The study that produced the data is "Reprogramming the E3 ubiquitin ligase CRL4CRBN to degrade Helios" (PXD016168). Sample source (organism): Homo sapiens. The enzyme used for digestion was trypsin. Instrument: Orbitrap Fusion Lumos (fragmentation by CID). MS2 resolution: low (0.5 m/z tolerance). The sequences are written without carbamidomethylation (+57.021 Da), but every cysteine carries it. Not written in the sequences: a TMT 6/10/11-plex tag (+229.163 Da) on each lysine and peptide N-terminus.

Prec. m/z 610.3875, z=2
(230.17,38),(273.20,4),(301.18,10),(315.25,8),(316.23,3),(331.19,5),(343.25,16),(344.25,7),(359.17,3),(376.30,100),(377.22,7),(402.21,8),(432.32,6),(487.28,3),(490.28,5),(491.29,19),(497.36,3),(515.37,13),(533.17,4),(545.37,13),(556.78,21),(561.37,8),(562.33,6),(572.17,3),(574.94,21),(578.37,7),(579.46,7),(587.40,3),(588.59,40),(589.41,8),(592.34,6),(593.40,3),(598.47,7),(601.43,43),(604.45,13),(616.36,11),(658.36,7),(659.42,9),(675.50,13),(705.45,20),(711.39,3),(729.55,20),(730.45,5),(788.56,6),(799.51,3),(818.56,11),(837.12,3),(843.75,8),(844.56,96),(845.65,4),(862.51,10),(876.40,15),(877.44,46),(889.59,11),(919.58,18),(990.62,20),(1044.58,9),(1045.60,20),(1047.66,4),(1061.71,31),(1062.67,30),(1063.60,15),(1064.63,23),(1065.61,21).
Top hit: ATLTIDK [likely]; alternatively TTLALDK [long shot]
The evidence is split between these peptides.
Neutral mass: 1218.760 Da
Labelled peaks (best match): 376.30 [y1]; 491.29 [y2]; 604.45 [y3]; 705.45 [y4]; 818.56 [y5]; 919.58 [y6]; 301.18 [b1]; 402.21 [b2]; 515.37 [b3]; 616.36 [b4]; 729.55 [b5]; 844.56 [b6]; 587.40 [y3-NH3]; 497.36 [b3-H2O]; 598.47 [b4-H2O]; 711.39 [b5-H2O]; 273.20 [a1]; 487.28 [a3]; 601.43 [prec-H2O^2]; 377.22 [y1 M+1]; 730.45 [b5 M+1]; 845.65 [b6 M+1]